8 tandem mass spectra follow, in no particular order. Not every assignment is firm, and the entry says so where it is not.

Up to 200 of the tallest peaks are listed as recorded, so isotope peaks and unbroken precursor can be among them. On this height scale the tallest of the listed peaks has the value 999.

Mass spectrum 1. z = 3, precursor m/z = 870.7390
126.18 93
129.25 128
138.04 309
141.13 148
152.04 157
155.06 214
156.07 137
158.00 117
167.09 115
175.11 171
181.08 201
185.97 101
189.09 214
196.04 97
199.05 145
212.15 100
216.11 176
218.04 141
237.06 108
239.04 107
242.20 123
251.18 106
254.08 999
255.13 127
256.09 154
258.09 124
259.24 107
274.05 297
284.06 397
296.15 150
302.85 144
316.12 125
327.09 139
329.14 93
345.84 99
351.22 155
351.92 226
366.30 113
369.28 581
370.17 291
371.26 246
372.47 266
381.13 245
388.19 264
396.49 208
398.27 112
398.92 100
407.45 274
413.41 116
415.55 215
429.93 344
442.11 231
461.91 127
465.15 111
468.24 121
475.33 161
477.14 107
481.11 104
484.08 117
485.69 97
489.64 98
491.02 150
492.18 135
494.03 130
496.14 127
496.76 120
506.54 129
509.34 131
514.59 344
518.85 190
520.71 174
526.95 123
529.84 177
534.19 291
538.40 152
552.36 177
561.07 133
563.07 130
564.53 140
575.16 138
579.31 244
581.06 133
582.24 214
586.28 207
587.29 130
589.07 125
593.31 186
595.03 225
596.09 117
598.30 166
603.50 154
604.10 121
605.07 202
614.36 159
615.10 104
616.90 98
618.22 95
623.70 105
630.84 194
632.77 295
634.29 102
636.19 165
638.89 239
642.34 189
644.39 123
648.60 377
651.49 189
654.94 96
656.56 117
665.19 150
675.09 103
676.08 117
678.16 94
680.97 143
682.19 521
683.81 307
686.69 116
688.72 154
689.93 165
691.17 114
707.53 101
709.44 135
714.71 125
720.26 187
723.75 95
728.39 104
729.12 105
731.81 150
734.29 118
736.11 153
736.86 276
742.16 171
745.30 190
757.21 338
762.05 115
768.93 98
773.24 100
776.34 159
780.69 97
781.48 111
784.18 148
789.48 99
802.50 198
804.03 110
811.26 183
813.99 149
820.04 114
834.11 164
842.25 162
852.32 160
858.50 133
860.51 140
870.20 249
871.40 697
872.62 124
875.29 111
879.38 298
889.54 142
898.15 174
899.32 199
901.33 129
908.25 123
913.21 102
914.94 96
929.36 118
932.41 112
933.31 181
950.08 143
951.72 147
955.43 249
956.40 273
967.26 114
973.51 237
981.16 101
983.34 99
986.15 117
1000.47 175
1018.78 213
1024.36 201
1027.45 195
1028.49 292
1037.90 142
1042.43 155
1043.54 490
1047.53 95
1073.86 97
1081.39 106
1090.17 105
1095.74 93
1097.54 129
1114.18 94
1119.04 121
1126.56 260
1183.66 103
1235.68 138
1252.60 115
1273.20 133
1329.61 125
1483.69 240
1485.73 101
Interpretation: RPGGPS(ph)PLNAVPGESASGSEPSEPPR at M+1 - almost certain, 99%
Mods: phosphorylation on S6; Calculated monoisotopic mass: 2608.1919 Da; Explained intensity: 14%; From protein: Protein PRRC2A (Prrc2a, Q7TSC1); Observed mass: 2609.195 Da (M+1 peak)
Peak identities: 175.11: y1 +R, 369.28: y3 +PP, 682.19: y6 +PSE, 811.26: y7 +E, 955.43: y9 +GS, 1042.43: y10 +S, 1329.61: y13 +ESA, 1483.69: y15 +PG, 254.08: b2 +RP, 842.25: b8, 956.40: b9 +N, 1027.45: b10 +A, 1126.56: b11 +V, 429.93: b9-H3PO4²⁺, 514.59: b10²⁺ or b11-H3PO4²⁺

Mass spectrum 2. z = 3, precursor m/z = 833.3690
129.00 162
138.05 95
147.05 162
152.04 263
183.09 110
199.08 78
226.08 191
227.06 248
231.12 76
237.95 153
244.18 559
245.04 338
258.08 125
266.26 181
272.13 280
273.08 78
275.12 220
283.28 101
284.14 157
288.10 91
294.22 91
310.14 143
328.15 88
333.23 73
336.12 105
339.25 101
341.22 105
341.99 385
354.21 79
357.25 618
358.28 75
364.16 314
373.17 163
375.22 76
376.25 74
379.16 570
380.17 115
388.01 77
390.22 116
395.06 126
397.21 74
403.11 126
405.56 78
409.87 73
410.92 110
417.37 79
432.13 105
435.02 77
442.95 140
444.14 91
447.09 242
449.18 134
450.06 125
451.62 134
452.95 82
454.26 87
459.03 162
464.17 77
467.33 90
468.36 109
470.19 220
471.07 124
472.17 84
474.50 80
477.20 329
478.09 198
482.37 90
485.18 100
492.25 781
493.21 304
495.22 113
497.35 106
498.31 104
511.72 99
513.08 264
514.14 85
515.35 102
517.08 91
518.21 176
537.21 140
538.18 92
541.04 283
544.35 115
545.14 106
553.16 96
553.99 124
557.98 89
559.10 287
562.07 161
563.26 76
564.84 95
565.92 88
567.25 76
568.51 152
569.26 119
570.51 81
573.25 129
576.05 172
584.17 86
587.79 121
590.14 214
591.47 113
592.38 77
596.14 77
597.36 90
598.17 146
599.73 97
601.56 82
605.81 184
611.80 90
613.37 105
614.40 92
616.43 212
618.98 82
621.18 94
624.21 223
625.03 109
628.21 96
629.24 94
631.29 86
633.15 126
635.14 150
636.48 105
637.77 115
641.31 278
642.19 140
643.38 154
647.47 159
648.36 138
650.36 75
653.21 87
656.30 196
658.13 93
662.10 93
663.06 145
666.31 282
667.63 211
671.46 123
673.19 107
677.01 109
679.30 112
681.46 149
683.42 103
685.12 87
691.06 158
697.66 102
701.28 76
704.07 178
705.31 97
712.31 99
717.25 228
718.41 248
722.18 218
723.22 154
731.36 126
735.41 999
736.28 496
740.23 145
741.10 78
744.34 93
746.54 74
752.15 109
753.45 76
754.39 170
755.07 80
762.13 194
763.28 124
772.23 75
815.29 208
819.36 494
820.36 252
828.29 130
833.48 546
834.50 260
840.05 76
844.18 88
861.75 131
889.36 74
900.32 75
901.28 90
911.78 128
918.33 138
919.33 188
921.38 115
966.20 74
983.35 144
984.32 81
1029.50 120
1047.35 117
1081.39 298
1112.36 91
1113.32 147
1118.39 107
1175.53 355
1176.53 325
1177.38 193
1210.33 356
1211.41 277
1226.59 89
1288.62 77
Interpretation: RDSLTS(ph)PEDELGAEVGDEAGDKK - highly likely, 90%; or RDS(ph)LTSPEDELGAEVGDEAGDKK - less likely, 5%
Mods: phosphorylation on S6; Calculated monoisotopic mass: 2497.0857 Da; Explained intensity: 16%; From protein: Protein FAM171A2 (Fam171a2, A2A699); Observed mass: 2497.085 Da
Peak identities under the best match: 147.05: y1 +K, 275.12: y2 +K, 390.22: y3 +D, 518.21: y5 +AG, 819.36: y8 +GDE, 1175.53: y12, 1288.62: y13 +L, 272.13: b2 +RD, 573.25: b5 +SLT, 740.23: b6 +S(ph), 1081.39: b9 +PED, 1210.33: b10 +E, 744.34: y7-H2O, 900.32: y9-H2O, 1029.50: y10-H2O, 454.26: b4-H2O, 492.25: b9-H3PO4²⁺, 244.18: a2, 741.10: b6 M+1, 820.36: y8 M+1, 1211.41: b10 M+1

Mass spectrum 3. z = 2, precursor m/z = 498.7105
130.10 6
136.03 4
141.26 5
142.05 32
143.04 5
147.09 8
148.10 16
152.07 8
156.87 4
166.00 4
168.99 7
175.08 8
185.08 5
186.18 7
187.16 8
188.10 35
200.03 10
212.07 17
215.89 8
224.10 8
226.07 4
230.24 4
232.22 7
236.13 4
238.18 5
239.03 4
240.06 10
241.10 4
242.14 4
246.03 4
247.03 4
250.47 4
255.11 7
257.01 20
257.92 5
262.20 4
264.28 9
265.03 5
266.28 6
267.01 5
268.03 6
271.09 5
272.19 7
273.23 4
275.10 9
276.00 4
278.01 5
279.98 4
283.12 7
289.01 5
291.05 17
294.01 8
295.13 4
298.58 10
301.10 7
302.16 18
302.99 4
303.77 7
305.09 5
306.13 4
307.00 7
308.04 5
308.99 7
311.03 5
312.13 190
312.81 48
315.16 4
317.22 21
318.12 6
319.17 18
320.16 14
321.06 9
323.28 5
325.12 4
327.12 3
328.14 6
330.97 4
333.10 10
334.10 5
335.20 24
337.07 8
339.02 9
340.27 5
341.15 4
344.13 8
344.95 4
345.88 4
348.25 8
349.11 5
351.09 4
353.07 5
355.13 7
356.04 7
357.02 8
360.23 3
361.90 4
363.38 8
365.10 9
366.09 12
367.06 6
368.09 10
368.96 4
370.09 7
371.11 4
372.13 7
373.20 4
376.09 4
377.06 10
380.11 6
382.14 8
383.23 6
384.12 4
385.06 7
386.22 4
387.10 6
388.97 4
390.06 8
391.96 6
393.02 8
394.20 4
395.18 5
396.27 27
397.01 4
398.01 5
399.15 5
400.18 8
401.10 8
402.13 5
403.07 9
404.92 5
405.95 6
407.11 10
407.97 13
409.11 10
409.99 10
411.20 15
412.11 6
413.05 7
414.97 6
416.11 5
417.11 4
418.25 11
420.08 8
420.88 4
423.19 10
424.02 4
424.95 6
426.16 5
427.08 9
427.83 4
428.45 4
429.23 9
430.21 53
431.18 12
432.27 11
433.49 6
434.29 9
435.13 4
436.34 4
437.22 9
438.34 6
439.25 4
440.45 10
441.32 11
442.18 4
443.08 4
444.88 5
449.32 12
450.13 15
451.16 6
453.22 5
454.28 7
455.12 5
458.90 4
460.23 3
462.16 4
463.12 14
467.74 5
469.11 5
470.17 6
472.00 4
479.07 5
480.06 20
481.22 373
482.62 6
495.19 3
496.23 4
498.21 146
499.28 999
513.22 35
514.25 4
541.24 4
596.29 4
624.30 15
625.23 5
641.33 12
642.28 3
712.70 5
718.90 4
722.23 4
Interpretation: unidentified
Observed mass: 995.406 Da

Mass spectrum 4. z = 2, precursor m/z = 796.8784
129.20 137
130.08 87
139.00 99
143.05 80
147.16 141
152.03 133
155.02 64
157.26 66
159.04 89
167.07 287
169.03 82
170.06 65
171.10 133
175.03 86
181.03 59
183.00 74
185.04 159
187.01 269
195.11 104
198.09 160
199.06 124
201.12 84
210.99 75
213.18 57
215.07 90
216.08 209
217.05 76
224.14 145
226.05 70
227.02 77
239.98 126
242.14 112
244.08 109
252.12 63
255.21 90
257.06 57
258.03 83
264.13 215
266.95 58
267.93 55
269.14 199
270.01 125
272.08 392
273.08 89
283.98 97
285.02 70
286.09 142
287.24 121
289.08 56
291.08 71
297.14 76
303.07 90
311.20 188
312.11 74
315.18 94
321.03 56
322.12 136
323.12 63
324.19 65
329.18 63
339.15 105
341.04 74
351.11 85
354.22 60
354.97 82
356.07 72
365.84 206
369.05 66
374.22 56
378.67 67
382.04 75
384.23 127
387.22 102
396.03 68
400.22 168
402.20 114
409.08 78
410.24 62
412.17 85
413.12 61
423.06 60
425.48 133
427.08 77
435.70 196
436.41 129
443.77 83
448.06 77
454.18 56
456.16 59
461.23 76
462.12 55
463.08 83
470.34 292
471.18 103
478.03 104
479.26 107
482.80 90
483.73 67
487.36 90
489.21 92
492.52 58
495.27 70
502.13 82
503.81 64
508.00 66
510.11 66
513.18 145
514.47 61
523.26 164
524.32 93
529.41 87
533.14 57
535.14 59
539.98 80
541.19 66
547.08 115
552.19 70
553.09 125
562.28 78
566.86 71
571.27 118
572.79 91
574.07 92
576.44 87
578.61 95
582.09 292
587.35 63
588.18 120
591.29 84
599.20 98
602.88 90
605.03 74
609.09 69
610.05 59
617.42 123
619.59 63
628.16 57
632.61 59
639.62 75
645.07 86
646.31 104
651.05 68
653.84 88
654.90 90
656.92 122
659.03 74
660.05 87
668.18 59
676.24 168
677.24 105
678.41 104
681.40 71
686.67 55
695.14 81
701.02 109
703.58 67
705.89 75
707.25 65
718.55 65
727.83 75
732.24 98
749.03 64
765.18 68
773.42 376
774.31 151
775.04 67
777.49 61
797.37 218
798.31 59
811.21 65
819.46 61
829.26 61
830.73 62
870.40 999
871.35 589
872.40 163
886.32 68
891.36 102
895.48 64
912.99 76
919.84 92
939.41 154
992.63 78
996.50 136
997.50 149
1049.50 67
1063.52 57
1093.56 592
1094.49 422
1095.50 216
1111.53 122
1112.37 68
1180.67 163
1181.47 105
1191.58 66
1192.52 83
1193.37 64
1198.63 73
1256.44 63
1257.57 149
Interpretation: AGSVSPGS(ph)PPYLQPR - highly likely, 90%; or AGSVS(ph)PGSPPYLQPR - less likely, 10%
Mods: phosphorylation on S8; Calculated monoisotopic mass: 1591.7396 Da; Explained intensity: 26%; From protein: Tensin-2 (Tns2, Q8CGB6); Observed mass: 1591.742 Da
Peak identities under the best match: 175.03: y1 +R, 272.08: y2 +P, 400.22: y3 +Q, 513.18: y4 +L, 676.24: y5 +Y, 773.42: y6 +P, 870.40: y7 +P, 1094.49: y9 +GS(ph), 1191.58: y10 +P, 129.20: b2 +AG, 216.08: b3 +S, 315.18: b4 +V, 402.20: b5 +S, 495.27: y4-H2O, 939.41: y8-H3PO4, 996.50: y9-H3PO4, 1093.56: y10-H3PO4, 1180.67: y11-H3PO4, 198.09: b3-H2O, 297.14: b4-H2O, 384.23: b5-H2O, 819.46: b10-H3PO4, 374.22: a5, 774.31: y6 M+1, 871.35: y7 M+1, 1181.47: y11-H3PO4 M+1

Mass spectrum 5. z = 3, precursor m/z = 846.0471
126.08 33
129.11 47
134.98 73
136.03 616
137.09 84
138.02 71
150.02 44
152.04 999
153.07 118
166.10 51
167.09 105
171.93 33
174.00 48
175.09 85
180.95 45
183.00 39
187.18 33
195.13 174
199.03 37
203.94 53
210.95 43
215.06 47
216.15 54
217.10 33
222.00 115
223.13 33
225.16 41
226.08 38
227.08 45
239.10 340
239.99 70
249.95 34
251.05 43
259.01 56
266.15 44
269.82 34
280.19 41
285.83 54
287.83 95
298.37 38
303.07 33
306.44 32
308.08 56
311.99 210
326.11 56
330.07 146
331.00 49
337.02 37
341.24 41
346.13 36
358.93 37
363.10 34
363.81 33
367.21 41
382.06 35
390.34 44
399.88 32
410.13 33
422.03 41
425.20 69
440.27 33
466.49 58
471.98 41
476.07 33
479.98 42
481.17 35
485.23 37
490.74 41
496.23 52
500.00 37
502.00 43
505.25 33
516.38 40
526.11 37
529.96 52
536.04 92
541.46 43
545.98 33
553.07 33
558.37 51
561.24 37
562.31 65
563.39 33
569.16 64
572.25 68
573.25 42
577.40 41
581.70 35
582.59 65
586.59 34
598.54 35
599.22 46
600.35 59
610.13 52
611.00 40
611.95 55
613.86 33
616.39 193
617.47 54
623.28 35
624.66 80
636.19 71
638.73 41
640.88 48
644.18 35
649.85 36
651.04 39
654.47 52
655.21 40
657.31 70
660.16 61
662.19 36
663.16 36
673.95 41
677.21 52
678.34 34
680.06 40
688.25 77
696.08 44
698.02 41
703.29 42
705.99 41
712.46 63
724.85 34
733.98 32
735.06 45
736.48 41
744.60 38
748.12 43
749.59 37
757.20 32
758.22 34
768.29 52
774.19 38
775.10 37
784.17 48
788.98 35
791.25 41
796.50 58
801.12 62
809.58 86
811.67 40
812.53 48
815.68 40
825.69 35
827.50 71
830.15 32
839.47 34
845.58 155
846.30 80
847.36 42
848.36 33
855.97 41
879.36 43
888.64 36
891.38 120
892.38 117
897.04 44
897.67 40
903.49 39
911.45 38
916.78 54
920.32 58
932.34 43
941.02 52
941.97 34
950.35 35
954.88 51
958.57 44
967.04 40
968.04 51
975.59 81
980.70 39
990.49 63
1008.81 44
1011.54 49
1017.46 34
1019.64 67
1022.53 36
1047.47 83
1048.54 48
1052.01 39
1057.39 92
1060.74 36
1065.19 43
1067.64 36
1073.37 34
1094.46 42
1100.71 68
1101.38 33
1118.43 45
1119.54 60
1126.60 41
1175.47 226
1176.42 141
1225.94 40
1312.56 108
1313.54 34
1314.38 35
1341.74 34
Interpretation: THSYS(ph)PLETQHGAGVFQPESAGR - more likely than not, 80%; or THS(ph)YSPLETQHGAGVFQPESAGR - less likely, 15%
From protein: Dystonin (Dst, Q91ZU6); Observed mass: 2535.119 Da
Peak identities under the best match: 175.09: y1 +R, 152.04: y3²⁺ +AG, 616.39: y6 +PES, 891.38: y8 +FQ, 990.49: y9 +V, 1047.47: y10 +G, 1175.47: y12 +GA, 1312.56: y13 +H, 239.10: b2 +TH, 326.11: b3 +S, 975.59: y19-H3PO4²⁺, 222.00: b2-NH3, 655.21: b6-H3PO4, 768.29: b7-H3PO4, 136.03: immonium Y, 617.47: y6 M+1, 1048.54: y10 M+1, 1176.42: y12 M+1, 1313.54: y13 M+1

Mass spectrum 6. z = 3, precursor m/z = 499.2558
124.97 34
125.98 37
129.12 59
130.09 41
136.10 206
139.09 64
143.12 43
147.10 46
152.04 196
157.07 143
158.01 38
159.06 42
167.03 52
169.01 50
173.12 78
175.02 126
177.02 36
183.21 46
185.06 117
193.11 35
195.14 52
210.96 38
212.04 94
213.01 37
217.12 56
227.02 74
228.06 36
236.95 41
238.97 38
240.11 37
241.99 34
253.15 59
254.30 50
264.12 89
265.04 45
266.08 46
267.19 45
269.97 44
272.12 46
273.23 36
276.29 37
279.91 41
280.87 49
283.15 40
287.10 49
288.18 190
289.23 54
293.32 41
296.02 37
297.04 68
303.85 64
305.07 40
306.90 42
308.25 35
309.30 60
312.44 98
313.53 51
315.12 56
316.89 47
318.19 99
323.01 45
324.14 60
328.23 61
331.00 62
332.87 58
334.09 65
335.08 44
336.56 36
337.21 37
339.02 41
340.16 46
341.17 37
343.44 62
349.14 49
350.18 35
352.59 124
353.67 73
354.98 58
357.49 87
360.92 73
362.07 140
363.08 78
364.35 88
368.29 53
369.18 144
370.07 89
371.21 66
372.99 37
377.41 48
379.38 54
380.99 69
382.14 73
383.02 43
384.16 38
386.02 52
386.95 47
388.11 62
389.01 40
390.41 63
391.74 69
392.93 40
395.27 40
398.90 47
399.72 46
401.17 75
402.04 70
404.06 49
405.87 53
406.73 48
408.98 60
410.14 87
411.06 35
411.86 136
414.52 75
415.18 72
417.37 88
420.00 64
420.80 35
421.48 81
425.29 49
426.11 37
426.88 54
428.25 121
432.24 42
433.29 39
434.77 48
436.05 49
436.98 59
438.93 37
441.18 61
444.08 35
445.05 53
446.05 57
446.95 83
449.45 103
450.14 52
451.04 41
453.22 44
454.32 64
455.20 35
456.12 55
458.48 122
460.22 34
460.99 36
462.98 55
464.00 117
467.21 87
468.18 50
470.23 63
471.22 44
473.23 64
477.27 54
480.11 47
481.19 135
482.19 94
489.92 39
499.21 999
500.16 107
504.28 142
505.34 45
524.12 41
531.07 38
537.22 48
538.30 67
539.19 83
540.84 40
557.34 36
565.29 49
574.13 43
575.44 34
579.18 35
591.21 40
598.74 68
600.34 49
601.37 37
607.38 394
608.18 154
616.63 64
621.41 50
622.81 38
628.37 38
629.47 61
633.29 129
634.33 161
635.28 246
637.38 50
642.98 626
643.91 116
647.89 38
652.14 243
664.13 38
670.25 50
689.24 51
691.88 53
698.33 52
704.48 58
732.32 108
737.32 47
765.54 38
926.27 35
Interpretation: LAIRES(ph)IESEIR - almost certain, 98%
Mods: phosphorylation on S6; Calculated monoisotopic mass: 1494.7443 Da; Explained intensity: 14%; From protein: Transitional endoplasmic reticulum ATPase (Vcp, Q01853); Observed mass: 1494.746 Da
Peak identities: 175.02: y1 +R, 288.18: y2 +I, 504.28: y4 +SE, 633.29: y5 +E, 691.88: y11²⁺, 185.06: b2 +LA, 454.32: b4 +IR, 607.38: y10-H3PO4²⁺, 642.98: y11-H3PO4²⁺, 157.07: a2 or y1-H2O, 505.34: y4 M+1

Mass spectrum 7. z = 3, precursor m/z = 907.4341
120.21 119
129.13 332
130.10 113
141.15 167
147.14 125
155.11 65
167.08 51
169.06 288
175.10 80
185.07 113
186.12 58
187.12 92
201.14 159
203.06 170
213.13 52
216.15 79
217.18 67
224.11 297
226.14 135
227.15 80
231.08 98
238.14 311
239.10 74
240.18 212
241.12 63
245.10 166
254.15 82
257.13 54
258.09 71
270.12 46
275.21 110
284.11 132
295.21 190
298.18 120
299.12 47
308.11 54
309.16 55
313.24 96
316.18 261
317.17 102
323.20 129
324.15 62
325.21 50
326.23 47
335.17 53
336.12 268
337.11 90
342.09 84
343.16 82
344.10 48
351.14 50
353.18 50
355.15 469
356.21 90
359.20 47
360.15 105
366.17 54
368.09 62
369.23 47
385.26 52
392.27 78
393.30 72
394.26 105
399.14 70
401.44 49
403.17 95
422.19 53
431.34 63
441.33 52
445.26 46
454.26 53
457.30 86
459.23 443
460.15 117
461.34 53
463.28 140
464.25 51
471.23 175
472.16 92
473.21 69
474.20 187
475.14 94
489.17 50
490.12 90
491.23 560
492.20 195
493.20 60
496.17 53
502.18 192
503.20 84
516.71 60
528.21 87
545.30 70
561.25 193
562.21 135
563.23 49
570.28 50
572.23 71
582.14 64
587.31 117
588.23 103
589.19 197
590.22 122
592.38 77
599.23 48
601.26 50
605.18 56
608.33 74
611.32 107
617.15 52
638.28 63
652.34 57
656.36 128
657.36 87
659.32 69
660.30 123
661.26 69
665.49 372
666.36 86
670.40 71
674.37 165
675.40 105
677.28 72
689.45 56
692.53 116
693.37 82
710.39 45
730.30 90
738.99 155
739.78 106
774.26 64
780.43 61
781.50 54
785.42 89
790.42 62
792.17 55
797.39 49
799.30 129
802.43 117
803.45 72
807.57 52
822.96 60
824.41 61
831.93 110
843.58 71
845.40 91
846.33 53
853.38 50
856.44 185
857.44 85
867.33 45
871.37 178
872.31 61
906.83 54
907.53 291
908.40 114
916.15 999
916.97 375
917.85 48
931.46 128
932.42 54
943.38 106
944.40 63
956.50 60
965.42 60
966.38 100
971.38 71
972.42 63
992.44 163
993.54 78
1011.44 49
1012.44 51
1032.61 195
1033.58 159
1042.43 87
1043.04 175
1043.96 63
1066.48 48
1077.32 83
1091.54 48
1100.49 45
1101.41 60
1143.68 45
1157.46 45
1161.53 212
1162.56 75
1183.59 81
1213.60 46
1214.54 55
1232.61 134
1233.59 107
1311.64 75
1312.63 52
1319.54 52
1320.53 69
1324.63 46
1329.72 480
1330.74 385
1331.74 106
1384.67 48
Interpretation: DSVPAS(ph)PGVPAADFPAETEQSKPSKK - highly likely, 90%; or DS(ph)VPASPGVPAADFPAETEQSKPSKK - less likely, 10%
Mods: phosphorylation on S6; Calculated monoisotopic mass: 2719.2742 Da; Explained intensity: 27%; From protein: DNA topoisomerase 2-alpha (Top2a, Q01320); Observed mass: 2719.280 Da
Peak identities under the best match: 147.14: y1 +K, 275.21: y2 +K, 459.23: y4 +PS, 587.31: y5 +K, 674.37: y6 +S, 802.43: y7 +Q, 931.46: y8 +E, 1032.61: y9 +T, 1232.61: y11 +AE, 1329.72: y12 +P, 665.49: y12²⁺, 738.99: y13²⁺ +F, 831.93: y15²⁺ +AD, 916.15: y17²⁺ +PA, 1042.43: y20²⁺ +PGV, 203.06: b2 +DS, 399.14: b4 +VP, 129.13: y1-H2O, 785.42: y7-NH3, 185.07: b2-H2O, 284.11: b3-H2O, 175.10: a2, 1161.53: y10 or y22²⁺, 120.21: immonium F, 460.15: y4 M+1, 803.45: y7 M+1, 932.42: y8 M+1, 1033.58: y9 M+1, 1233.59: y11 M+1, 1330.74: y12 M+1

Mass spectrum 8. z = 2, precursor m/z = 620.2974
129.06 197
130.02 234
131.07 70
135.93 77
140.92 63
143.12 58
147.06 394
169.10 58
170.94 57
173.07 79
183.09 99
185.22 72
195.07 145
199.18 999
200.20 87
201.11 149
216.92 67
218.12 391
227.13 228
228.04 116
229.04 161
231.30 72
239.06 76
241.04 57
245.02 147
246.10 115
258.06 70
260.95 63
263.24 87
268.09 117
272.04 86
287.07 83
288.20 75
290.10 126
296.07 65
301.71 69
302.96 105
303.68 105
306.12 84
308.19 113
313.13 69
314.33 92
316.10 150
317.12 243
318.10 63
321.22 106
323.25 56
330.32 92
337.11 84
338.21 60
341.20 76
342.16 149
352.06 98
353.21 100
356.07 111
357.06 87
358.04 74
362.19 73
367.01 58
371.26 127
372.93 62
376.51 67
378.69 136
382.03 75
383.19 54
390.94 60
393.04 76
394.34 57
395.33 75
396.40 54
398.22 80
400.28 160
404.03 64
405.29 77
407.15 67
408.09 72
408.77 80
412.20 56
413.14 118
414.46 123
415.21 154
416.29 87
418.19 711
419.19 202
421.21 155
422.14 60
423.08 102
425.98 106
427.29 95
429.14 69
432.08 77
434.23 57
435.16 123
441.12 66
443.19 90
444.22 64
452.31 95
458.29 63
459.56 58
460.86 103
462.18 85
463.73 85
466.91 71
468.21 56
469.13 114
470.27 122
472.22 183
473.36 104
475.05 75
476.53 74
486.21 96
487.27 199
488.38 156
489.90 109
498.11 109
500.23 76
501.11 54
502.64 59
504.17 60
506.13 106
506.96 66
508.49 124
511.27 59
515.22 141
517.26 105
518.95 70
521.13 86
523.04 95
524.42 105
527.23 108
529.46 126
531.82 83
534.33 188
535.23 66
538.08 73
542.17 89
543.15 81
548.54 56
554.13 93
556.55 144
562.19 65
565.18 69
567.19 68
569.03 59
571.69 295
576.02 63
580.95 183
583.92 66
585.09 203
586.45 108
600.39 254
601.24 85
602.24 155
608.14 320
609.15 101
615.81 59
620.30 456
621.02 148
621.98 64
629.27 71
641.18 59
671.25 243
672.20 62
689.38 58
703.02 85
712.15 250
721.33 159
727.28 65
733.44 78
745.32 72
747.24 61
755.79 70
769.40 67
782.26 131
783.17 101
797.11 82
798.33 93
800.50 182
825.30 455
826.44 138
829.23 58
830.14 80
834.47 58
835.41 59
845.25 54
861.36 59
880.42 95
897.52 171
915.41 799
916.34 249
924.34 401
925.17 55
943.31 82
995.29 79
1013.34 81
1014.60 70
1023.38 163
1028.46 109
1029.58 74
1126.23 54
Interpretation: LLDEALS(ph)PSSK - more likely than not, 80%; or LLDEALSPSS(ph)K - less likely, 15%
From protein: Chromosome alignment-maintaining phosphoprotein 1 (Champ1, Q8K327); Observed mass: 1238.580 Da
Peak identities under the best match: 147.06: y1 +K, 321.22: y3 +SS, 418.19: y4 +P, 585.09: y5 +S(ph), 769.40: y7 +AL, 1013.34: y9 +DE, 227.13: b2 +LL, 342.16: b3 +D, 542.17: b5 +EA, 129.06: y1-H2O, 487.27: y5-H3PO4, 567.19: y5-H2O, 600.39: y6-H3PO4, 671.25: y7-H3PO4, 800.50: y8-H3PO4, 915.41: y9-H3PO4, 1028.46: y10-H3PO4, 199.18: a2, 443.19: a4, 419.19: y4 M+1, 601.24: y6-H3PO4 M+1, 672.20: y7-H3PO4 M+1, 916.34: y9-H3PO4 M+1, 1029.58: y10-H3PO4 M+1

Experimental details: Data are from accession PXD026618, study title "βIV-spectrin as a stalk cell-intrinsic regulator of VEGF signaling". The analysed material came from Mus musculus. Mass spectrometer used: Orbitrap Fusion Lumos. Fragment masses are of low resolution, good to about 0.5 m/z.